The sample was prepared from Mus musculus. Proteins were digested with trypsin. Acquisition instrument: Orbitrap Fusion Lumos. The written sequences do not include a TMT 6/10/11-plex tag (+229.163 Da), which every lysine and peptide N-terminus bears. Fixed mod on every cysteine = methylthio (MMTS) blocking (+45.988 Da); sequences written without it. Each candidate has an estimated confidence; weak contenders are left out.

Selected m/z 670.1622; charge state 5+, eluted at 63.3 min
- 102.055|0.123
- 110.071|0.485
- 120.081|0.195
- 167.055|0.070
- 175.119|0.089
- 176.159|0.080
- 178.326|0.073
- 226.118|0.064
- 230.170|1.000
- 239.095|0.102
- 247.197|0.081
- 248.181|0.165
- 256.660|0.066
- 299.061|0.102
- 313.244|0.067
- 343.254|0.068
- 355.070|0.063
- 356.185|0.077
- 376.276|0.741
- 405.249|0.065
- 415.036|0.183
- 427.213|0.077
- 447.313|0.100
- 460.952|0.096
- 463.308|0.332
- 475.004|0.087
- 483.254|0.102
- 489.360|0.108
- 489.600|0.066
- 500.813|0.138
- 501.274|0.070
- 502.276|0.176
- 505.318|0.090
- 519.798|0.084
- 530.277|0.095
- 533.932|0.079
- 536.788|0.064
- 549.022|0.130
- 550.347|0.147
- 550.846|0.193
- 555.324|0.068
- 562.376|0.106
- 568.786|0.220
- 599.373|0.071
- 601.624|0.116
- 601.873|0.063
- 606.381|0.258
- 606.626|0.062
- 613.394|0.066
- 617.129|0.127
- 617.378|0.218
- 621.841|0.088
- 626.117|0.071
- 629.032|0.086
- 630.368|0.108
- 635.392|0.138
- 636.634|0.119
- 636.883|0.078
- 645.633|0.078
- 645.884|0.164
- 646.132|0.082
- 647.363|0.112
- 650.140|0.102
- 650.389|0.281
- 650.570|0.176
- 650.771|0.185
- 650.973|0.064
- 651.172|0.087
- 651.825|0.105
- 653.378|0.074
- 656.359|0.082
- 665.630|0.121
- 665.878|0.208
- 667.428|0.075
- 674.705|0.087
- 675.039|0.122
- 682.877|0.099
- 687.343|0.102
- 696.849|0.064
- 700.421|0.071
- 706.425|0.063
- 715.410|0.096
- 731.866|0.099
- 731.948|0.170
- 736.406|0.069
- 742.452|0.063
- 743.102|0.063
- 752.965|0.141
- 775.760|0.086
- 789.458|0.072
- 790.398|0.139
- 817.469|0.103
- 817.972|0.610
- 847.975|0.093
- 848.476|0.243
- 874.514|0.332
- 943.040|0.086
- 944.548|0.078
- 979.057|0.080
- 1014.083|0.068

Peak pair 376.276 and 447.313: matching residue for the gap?
Observed difference: 71.037. Matching residue: alanine (A). Residue mass: 71.037.

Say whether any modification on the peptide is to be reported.
Yes, this peptide carries phosphorylation on S3.

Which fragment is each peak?
y1 +K 376.276
y2 +A 447.313
y4 +ST 635.392
y8^2 667.428
y9^2 +E 731.948
y10^2 +D 789.458
y11^2 +G 817.972
y12^2 +L 874.514
y13^2 +H 943.040
y13^3 629.032
y15^2 +AA 1014.083
y18^3 +NPS 775.760
b6^2 483.254
b8^2 +GN 568.786
b12^2 731.866
b13^3 +H 533.932
y4-18 617.378
y7-18^2 601.873
b3-98^2 256.660
b8-98^2 519.798
b10-18^2 651.825
b11-98^2 647.363
b11-18^2 687.343
b12-98^2 682.877
prec-98^5 650.570
immonium E 102.055
immonium H 110.071
tag ion 230.170
prec-98^5+i 650.771
prec-98^5+2i 650.973
prec-98^5+3i 651.172

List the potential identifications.
  RGS(+79.97)LELGNPSAAHLGDELKEVSTAK	0.99